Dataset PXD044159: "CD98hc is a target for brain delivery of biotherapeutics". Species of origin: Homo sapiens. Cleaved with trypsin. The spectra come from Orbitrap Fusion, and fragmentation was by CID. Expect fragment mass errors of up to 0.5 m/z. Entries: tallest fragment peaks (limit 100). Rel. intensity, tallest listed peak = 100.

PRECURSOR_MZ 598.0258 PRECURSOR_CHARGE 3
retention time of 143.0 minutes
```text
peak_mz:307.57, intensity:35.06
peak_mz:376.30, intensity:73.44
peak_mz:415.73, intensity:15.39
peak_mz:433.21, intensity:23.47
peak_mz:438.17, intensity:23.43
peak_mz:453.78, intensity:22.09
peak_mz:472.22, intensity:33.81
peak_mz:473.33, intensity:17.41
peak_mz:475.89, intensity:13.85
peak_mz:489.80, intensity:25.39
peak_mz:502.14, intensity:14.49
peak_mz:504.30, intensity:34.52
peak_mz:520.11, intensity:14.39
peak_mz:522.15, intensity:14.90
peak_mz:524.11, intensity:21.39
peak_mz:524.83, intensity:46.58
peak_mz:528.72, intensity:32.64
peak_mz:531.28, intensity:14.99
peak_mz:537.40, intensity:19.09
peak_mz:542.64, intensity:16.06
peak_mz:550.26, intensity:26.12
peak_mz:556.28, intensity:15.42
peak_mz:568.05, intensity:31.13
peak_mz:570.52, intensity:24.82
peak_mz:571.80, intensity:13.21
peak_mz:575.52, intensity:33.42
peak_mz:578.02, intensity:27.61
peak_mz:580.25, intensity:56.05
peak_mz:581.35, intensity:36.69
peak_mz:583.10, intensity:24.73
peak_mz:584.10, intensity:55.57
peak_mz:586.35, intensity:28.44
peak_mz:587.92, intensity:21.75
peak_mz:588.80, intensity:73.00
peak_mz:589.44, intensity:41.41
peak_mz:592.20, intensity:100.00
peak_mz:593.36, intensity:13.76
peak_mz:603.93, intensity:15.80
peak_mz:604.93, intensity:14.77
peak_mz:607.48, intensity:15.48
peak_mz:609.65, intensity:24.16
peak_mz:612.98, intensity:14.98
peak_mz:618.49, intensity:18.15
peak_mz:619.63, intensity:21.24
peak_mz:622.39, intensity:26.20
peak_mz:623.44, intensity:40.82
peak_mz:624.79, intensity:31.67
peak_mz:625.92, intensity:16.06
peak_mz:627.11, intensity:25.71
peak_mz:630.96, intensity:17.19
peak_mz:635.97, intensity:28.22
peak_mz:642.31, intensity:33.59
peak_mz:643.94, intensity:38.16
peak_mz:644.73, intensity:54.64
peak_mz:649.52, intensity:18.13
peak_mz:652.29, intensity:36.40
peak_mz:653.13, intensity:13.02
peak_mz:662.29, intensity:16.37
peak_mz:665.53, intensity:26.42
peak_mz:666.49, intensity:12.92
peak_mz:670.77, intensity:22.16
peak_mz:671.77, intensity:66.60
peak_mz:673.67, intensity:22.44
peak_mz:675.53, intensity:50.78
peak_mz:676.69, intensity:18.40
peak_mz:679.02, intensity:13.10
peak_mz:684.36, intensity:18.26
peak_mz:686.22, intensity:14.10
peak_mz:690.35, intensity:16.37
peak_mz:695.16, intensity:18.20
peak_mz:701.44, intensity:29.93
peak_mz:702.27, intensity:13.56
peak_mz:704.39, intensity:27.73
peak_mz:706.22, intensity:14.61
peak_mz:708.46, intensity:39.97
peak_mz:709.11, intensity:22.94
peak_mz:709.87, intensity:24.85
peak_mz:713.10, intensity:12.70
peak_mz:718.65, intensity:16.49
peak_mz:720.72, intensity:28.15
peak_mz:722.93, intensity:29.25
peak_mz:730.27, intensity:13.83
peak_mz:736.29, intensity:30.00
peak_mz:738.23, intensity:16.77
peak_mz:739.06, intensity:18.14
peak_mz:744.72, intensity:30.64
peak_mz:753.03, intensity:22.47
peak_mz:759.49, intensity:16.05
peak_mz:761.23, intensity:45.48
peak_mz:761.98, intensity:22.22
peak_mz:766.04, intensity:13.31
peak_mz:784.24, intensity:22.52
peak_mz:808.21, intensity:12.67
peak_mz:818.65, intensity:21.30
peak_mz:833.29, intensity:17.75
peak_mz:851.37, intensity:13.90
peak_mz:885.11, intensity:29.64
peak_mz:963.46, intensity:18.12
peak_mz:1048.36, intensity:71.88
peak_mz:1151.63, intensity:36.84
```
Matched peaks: 522.15 is y4, 623.44 is y5, 736.29 is y6, 489.80 is y8²⁺, 472.22 is b6²⁺, 528.72 is b7²⁺, 635.97 is b9²⁺, 761.23 is b11²⁺, 504.30 is y4-H2O, 586.35 is a3, 704.39 is b10²⁺ or y12²⁺, 592.20 is precursor-H2O³⁺
Likeliest peptide: [TMT6plex]-RLDLSELLTHIPR (confidence 55%)
Precursor neutral mass: 1791.056 Da